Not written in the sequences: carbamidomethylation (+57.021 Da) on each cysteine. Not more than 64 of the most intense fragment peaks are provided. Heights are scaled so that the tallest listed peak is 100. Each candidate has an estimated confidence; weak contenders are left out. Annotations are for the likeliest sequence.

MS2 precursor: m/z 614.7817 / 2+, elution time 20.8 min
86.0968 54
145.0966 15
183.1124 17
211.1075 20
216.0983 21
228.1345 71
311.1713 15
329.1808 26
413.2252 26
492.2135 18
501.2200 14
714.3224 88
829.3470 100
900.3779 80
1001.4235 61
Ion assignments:
413.2252 → y3
714.3224 → y6
829.3470 → y7
900.3779 → y8
1001.4235 → y9
501.2200 → y9²⁺
228.1345 → b2
329.1808 → b3
492.2135 → y9-H2O²⁺
211.1075 → b2-NH3
311.1713 → b3-H2O
216.0983 → int NT
86.0968 → immonium L/I
Interpretation: LNTADGEDHTR (prob. 0.99)
Formula: C48H77N17O21
Theoretical neutral mass: 1227.5480 Da
Precursor error: +0.7 ppm
Share of listed intensity explained: 95%
Cleavages seen: 5 of 10
Protein: Cytochrome P450 (RAM_03315, A0A9R0NR81)
Measured neutral mass: 1227.549 Da

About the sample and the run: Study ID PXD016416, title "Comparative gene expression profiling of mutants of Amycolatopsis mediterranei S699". The origin of the sample is Amycolatopsis mediterranei S699. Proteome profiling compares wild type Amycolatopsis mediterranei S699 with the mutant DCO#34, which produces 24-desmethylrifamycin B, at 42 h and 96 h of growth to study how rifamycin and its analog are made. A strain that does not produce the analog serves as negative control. Digest: trypsin. Analysis was carried out on Q Exactive.